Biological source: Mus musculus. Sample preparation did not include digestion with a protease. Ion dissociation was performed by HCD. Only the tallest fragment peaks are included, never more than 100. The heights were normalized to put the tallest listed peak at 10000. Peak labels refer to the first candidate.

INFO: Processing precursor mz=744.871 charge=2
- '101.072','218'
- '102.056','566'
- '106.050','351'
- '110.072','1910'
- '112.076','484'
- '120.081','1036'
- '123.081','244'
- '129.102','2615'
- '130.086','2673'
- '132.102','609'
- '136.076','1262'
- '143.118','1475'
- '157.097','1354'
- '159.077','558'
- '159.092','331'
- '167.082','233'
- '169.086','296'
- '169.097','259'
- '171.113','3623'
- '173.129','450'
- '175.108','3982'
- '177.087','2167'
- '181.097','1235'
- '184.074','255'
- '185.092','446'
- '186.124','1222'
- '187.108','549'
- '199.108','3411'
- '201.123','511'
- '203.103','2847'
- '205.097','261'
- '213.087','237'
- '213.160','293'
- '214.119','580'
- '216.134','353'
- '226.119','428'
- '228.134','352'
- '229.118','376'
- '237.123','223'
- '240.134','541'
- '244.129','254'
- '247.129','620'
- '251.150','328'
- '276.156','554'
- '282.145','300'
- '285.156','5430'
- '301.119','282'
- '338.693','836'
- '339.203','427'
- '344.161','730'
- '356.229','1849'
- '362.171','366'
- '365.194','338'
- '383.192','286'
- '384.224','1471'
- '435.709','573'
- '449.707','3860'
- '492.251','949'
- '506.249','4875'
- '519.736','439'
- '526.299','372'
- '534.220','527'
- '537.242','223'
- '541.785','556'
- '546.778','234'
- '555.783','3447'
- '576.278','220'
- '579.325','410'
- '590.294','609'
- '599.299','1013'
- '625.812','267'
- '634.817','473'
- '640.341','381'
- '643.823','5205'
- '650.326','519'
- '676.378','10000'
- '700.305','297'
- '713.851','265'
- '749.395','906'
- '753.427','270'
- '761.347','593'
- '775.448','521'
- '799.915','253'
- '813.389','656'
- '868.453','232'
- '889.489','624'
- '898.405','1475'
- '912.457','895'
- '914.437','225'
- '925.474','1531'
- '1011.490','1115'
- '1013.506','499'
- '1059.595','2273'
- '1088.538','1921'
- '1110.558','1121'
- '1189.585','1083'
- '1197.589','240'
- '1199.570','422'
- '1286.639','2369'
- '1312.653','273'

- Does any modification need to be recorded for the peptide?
  No, there is none to report.

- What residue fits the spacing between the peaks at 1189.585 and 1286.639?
  It works out to 97.054, which fits proline (P) (residue mass 97.053).

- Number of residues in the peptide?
  Length: 14 residues.

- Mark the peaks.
  177.09: y2; 276.16: y3; 526.30: y5; 640.34: y6; 753.43: y7; 868.45: y8; 925.47: y9; 1088.54: y10; 1189.59: y11; 1286.64: y12; 643.82: y12++; 203.10: b2; 1312.65: b12; 159.08: y2-H2O; 634.82: y12-H2O++; 185.09: b2-H2O; 282.15: b3-H2O; 383.19: b4-H2O; 175.11: a2; 344.16: int(PTY-H2O); 362.17: int(PTY); 365.19: int(LNH); 534.22: int(PTYGD); 110.07: imm. H; 136.08: imm. Y

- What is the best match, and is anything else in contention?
  TTPTYGDLNHLVSA
Estimated probability: 99%